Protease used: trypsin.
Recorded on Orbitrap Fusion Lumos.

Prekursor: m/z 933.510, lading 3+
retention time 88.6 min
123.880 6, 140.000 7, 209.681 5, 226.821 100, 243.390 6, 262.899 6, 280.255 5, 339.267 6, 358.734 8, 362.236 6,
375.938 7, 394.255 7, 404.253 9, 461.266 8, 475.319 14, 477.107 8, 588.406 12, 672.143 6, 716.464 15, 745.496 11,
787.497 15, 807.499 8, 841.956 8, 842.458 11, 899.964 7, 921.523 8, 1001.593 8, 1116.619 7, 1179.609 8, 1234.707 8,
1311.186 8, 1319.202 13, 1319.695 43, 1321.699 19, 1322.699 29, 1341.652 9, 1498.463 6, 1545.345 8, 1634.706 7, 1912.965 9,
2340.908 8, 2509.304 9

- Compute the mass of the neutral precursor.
  2797.508 Da, obtained as 3 × (m/z − 1.00728).

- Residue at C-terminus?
  Residue: arginine (R).

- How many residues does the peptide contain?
  Residues: 20.

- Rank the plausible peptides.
  1. [TMTpro]-GLLQAVDDFTAEAQLDK[TMTpro]AER - 99%

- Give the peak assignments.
  y4	807.499
y4++	404.253
y8	1234.707
y12++	841.956
y14	1912.965
b1	362.236
b2	475.319
b3	588.406
b4	716.464
b5	787.497
b7	1001.593
b8	1116.619
y12++ 13C	842.458

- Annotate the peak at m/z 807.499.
  Ion y4 is the peak at m/z 807.499: the last 4 residues (KAER), charge 1+.

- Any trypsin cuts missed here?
  Total missed: 1 (after K17).

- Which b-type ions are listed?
  b1, b2, b3, b4, b5, b7 and b8.

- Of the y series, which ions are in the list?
  y4, y8, y12 and y14.